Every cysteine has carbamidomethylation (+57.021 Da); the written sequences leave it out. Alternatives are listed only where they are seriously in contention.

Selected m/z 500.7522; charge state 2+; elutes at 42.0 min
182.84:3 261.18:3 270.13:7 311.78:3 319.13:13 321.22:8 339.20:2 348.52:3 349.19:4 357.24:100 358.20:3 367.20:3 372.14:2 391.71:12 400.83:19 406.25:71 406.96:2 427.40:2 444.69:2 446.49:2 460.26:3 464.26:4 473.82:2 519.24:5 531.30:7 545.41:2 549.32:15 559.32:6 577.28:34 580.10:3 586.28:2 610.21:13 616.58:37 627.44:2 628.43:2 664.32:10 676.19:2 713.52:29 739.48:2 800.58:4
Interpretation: EASPPISGDK (very strong)
Formula: C42H69N11O17; Monoisotopic mass: 999.4873 Da; Mass error: +2.6 ppm; Organism: Bos taurus; Precursor neutral mass: 999.490 Da; Order not fixed by the main ion series: E1-A2, D9-K10
Ions assigned:
182.84 3 ?
261.18 3 ?
270.13 7 b3-H2O
311.78 3 ?
319.13 13 y3
321.22 8 ?
339.20 2 ?
348.52 3 ?
349.19 4 ?
357.24 100 y7(2+) or a4
358.20 3 ?
367.20 3 b4-H2O
372.14 2 ?
391.71 12 y8-H2O(2+)
400.83 19 y8(2+)
406.25 71 y4
406.96 2 ?
427.40 2 ?
444.69 2 ?
446.49 2 ?
460.26 3 ?
464.26 4 b5-H2O
473.82 2 ?
519.24 5 y5
531.30 7 ?
545.41 2 ?
549.32 15 ?
559.32 6 ?
577.28 34 b6-H2O
580.10 3 ?
586.28 2 ?
610.21 13 ?
616.58 37 y6
627.44 2 ?
628.43 2 ?
664.32 10 b7-H2O
676.19 2 ?
713.52 29 y7
739.48 2 b8
800.58 4 y8

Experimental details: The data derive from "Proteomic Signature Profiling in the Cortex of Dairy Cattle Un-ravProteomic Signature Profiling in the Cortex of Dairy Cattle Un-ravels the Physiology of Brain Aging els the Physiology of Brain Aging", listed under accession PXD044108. The sample is from Bos taurus. Conditions of this sample: material: brain cortex; health: healthy; treatment: aged (16-24 years). Digestion protease: trypsin. Run on LTQ Orbitrap, fragmented with CID. Expect fragment mass errors of up to 0.5 m/z.